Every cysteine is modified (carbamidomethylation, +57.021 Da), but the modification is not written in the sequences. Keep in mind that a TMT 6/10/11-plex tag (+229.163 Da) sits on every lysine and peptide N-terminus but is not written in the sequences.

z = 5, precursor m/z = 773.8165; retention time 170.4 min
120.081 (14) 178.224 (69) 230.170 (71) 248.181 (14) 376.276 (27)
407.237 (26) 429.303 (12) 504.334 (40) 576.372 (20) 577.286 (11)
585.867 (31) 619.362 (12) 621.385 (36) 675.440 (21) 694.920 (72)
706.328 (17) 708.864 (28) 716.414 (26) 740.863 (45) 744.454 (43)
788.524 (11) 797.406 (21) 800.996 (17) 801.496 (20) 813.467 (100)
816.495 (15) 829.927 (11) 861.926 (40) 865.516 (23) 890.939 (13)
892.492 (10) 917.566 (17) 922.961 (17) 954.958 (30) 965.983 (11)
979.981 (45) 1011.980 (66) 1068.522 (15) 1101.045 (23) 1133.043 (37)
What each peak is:
ion	m/z
y1 +K	376.276
y2 +Q	504.334
y3 +D	619.362
y4 +P	716.414
y5 +P	813.467
y5^2	407.237
y6^2 +K	585.867
y7^2 +A	621.385
y8^2 +F	694.920
y9^2 +V	744.454
y10^2 +I	800.996
y11^2 +E	865.516
b3 +AM[Oxidation]E	577.286
b4 +E	706.328
b9^2	740.863
b10^2 +L	797.406
b11^2 +E	861.926
b13^2 +GE	954.958
b14^2 +N	1011.980
b15^2 +I	1068.522
b16^2 +E	1133.043
AK internal	429.303
FAK internal	576.372
VFAK internal	675.440
F immonium	120.081
cleaved tag	230.170
y10^2 isotope	801.496
Interpretation: AM[Oxidation]EEMNGKDLEGENIEIVFAKPPDQK
Reliability: 0.99
PTMs: oxidation on M2; Calculated monoisotopic mass: 3864.0461 Da; Error: +0.0 ppm; Matched intensity: 76%; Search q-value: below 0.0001; Neutral mass: 3864.046 Da; Residues the ladder does not order: A1-E3, M5-D9, G12-E13

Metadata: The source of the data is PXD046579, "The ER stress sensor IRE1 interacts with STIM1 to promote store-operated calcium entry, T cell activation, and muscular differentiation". Sample species: Mus musculus. The sample: strain: mouse embryonic fibroblasts; material: cells; medium: 25 mM glucose medium; extract: Fe-NTA phosphopeptide enrichment; mixed genotypes: IRE1 knockout and IRE1 knockout with IRE1-HA re-expression. Digestion of the proteins employed trypsin. MS instrument: Orbitrap Fusion Lumos | fragmentation: HCD.